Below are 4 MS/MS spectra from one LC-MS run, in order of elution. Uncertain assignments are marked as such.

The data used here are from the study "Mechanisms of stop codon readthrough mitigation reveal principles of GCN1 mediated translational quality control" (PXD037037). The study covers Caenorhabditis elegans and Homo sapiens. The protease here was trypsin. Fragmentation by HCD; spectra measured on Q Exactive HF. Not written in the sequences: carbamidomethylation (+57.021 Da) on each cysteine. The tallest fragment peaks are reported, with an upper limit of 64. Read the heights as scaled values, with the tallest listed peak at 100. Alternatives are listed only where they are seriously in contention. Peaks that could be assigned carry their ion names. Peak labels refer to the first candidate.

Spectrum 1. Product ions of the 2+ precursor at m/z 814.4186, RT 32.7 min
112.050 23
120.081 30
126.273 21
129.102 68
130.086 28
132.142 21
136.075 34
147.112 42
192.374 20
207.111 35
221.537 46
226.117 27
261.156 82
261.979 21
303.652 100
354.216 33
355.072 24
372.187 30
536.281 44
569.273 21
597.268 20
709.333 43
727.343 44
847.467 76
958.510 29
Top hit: no confident match

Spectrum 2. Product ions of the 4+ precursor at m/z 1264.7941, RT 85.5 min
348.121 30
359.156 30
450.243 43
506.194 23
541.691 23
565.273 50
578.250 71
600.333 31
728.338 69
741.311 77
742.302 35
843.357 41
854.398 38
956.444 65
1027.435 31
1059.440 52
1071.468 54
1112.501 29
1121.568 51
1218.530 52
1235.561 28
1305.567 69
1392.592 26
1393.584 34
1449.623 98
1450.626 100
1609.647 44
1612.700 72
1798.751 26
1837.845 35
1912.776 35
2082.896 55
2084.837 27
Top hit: no reliable match

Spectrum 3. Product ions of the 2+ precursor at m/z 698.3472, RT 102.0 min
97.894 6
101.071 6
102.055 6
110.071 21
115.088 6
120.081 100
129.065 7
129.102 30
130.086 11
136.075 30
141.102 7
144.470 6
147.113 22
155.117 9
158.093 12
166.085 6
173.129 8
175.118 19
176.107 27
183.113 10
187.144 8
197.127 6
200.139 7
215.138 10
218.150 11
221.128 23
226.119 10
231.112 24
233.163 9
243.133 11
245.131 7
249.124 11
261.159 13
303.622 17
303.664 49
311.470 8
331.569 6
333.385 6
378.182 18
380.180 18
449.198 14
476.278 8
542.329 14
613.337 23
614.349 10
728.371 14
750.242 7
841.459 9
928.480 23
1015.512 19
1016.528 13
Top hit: not identified

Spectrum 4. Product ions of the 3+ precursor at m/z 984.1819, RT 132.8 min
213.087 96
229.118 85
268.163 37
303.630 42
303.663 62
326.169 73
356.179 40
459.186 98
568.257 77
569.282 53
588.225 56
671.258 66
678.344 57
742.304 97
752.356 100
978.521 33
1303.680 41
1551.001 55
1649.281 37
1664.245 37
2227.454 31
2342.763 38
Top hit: none found